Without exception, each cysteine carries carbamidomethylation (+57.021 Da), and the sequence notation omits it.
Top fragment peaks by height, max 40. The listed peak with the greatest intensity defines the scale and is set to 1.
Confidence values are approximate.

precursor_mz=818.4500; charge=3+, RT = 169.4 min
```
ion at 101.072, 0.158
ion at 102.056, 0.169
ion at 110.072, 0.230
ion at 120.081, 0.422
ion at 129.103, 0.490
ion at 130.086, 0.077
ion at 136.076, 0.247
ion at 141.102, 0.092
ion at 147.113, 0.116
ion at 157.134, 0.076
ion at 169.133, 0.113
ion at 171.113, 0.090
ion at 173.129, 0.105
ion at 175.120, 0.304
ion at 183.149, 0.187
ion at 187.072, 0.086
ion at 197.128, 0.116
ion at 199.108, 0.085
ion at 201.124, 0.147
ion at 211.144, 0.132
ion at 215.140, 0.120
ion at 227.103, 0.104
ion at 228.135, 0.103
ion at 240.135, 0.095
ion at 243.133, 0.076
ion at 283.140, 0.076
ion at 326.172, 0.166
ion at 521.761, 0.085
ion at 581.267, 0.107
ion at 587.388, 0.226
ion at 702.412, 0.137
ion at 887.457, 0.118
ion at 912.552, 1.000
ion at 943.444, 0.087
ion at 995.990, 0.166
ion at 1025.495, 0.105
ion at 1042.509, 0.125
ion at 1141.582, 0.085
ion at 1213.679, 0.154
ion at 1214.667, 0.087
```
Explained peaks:
101.072  Q immonium
102.056  a1+
169.133  int VP-CO
173.129  int LS-CO
175.120  y1+
183.149  int PL-CO
187.072  b2+
197.128  int VP
201.124  int LS
211.144  int PL
228.135  int VQ
326.172  int PLD
521.761  b10++
581.267  b6-H2O+
587.388  y5+
702.412  y6+
912.552  y8+
943.444  b9+
1025.495  b10-NH3+
1042.509  b10+
1141.582  b11+
1213.679  y11+
Top hit: EGVQNAKTDVVVN(deam)SVPLDLVLSR
Estimated probability: 0.85
Modified residues: deamidation on N13 | Precursor mass error: +4.4 ppm | Backbone bonds with an ion: 9 of 22 | Source protein: Protein mono-ADP-ribosyltransferase PARP14 (PARP14, Q460N5) | Species: Homo sapiens | Residues whose order the peaks leave open: E1-G2, V3-D9, N13-V15, P16-L17, L19-S22

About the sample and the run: Taxonomy: Homo sapiens. Conditions of this sample: material: peripheral blood mononuclear cells; treatment: inflammatory stimulation; extract: nuclear proteins; method: Q Exactive LC-MS/MS. Protease used: trypsin. For these spectra the fragmentation method was HCD.